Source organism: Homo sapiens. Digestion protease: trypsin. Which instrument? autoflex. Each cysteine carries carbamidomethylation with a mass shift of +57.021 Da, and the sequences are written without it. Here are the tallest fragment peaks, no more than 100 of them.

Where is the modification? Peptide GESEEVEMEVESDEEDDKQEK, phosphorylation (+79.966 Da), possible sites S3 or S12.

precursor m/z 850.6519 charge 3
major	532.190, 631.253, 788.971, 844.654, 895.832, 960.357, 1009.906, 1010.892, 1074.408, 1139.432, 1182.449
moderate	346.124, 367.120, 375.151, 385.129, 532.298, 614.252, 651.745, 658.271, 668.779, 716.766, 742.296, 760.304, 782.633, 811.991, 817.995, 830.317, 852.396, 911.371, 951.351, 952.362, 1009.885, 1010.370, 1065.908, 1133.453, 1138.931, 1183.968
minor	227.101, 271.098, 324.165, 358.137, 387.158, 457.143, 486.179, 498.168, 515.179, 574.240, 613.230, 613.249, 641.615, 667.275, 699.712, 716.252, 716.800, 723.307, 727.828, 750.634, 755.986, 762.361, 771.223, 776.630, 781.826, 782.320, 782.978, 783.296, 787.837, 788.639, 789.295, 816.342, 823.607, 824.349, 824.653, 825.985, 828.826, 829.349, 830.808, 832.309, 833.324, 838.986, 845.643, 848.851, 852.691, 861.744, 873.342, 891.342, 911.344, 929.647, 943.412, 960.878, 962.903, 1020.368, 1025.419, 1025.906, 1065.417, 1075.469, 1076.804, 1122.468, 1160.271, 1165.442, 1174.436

With the modification at S12, the peptide reads GESEEVEMEVES[Phospho]DEEDDKQEK. It is S12, and not S3, that fits y(14)^2 at 895.832, y(15)^2 at 960.357 and y(17)^2 at 1074.408.

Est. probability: 0.99
Peak identities:
y(5)^2 324.165
y(6) 762.361
y(10)^2 651.745
y(11)^2 716.252
y(13)^2 830.317
y(14)^2 895.832
y(15)^2 960.357
y(16)^2 1009.885
y(17)^2 1074.408
y(18)^2 1138.931
y(19)^2 1182.449
y(19)^3 788.639
b(5) 532.190
b(6) 631.253
b(7) 760.304
b(8) 891.342
b(9) 1020.368
y(11)-H3PO4^2 667.275
y(12)-H3PO4^2 716.800
y(15)-H3PO4^2 911.371
y(15)-H2O^2 951.351
y(17)-H3PO4^2 1025.419
y(17)-H2O^2 1065.417
y(17)-NH3^2 1065.908
y(19)-H3PO4^2 1133.453
b(4)-H2O 385.129
b(6)-H2O 613.249
b(7)-H2O 742.296
b(8)-H2O 873.342
prec-H3PO4^3 817.995
prec-H2O^3 844.654
ESE internal 346.124
y(18)^2+i 1139.432